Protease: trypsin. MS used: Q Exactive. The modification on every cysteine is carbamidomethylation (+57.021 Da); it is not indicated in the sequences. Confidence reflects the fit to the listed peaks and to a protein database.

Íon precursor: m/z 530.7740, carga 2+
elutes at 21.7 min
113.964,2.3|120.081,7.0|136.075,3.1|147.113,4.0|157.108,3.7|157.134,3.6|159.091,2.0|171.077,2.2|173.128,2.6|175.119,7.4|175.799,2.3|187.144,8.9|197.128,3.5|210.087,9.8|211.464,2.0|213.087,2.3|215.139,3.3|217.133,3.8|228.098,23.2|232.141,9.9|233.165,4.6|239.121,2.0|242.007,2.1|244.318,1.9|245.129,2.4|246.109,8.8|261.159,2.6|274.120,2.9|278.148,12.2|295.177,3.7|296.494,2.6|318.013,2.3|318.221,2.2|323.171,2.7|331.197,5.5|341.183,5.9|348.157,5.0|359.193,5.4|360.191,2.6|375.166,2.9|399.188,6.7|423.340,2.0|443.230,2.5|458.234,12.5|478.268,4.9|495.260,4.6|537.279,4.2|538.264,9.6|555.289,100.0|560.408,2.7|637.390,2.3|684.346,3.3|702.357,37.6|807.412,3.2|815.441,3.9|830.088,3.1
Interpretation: GSTLFPPEGR
Assignment confidence: 99%
Also possible: none close
PTMs: none
Calculated mass: 1059.5349 Da
Mass error: -1.4 ppm
Bond coverage: 6 of 9
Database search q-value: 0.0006
Labelled peaks: 120.081 imm F, 157.108 y1-H2O, 175.119 y1, 187.144 int. TL-CO, 197.128 int. TL-H2O, 215.139 int. TL, 217.133 int. FP-CO, 228.098 b3-H2O, 232.141 y2, 233.165 int. LF-CO, 245.129 int. FP, 246.109 b3, 261.159 int. LF, 278.148 y5^2, 331.197 a4, 341.183 b4-H2O, 359.193 b4, 458.234 y4, 537.279 y5-H2O, 538.264 y5-NH3, 555.289 y5, 684.346 y6-H2O, 702.357 y6, 815.441 y7